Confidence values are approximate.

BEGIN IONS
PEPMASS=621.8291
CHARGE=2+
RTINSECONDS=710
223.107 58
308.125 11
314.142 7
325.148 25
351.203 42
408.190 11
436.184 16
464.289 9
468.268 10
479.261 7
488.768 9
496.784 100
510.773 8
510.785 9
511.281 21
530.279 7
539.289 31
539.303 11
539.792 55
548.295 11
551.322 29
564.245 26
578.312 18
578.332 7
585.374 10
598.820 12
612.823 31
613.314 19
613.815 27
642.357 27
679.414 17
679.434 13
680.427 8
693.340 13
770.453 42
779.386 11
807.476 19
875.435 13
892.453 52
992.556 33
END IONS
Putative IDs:
#1 SYGQQKSLKGF 99%
Modified residues: none
Precursor error: +2.6 ppm
Intensity explained: 66%
Bond coverage: 10 of 10
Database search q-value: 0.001
Source protein: Svs2 protein (Semg1, Q3B802)
Position in protein: 266-276
Organism: Mus musculus
Precursor neutral mass: 1241.644 Da
Order not fixed by the main ion series: none
Fragment annotation: 223.11 is y2 | 351.20 is y3 | 464.29 is y4 | 551.32 is y5 | 679.41 is y6 | 807.48 is y7 | 468.27 is y8 2+ | 992.56 is y9 | 496.78 is y9 2+ | 578.31 is y10 2+ | 308.13 is b3 | 436.18 is b4 | 564.25 is b5 | 892.45 is b8 | 510.77 is b9 2+ | 539.29 is b10 2+ | 875.44 is b8-NH3 | 530.28 is b10-H2O 2+ | 408.19 is a4 | 612.82 is precursor-H2O 2+ | 613.31 is precursor-NH3 2+ | 613.82 is precursor-NH3 2+ M+1

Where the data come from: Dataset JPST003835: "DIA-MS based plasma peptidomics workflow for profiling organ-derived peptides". The sample analysed here came from Mus musculus. Experimental condition: material: muscle; extract: endogenous peptide extract. The peptides were not produced by a protease digestion step. Instrument for these spectra: timsTOF HT.